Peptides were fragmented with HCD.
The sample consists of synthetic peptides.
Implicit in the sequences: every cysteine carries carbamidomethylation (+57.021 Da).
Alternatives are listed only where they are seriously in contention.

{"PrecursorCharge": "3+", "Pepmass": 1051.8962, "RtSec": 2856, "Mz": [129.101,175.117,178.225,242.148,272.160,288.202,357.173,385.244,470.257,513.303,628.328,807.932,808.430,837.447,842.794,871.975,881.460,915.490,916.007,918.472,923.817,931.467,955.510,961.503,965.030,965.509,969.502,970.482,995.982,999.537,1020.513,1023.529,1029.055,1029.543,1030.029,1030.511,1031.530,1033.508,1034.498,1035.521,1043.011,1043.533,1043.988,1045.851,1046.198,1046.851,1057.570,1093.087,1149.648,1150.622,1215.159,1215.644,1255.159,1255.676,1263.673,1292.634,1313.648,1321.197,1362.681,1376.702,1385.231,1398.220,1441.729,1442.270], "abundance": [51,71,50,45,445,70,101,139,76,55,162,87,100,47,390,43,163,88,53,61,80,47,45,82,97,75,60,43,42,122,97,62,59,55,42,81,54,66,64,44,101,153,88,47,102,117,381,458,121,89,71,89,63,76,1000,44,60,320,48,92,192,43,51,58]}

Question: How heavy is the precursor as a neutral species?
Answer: Subtract 1.00728 from the m/z and multiply the result by 3: 3152.667 Da.

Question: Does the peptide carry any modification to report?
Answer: No.

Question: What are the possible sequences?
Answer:
1) SALLQDPMIAGQVSKPLLSVRSEMNAELR, very high

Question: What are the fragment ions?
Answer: y23++ at 1263.673, y20++ at 1093.087, b3 at 272.160, y19++ at 1057.570, y24++ at 1321.197, y25++ at 1385.231, b6 at 628.328, b4 at 385.244, y21++ at 1149.648, internal-LQD at 357.173, y14++ isotope at 808.430, y17++ at 965.030, y25-NH3++ at 1376.702, y16++ at 915.490, y14++ at 807.932, y26+++ at 961.503, internal-LLQD at 470.257, y1 at 175.117, y22++ at 1215.159, y2 at 288.202, y23-NH3++ at 1255.159, b10-NH3 at 1023.529, b9 at 969.502, y18++ at 1029.055, b5 at 513.303, internal-LQ at 242.148, y15++ at 871.975